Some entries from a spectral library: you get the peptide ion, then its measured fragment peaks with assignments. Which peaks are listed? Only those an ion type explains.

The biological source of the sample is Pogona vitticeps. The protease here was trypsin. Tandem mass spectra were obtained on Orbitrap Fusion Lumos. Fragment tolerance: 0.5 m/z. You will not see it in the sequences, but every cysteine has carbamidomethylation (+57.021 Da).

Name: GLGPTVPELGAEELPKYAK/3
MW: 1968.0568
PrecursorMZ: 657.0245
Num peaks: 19
218.18 7 y2+
606.61 20 y5+
651.35 13 precursor-H2O+++
714.09 7 y13-H2O++
719.54 10 y6+
722.99 45 y13++
823.04 7 y15++
848.62 12 y7+
871.82 8 y16++
876.58 100 b17++
900.41 10 y17++
912.25 21 b18++
959.58 6 y8-H2O+
977.60 13 y8+
1048.64 9 y9+
1105.63 26 y10+
1218.71 20 y11+
1347.70 6 y12+
1444.79 32 y13+
Reliability: confident, 99%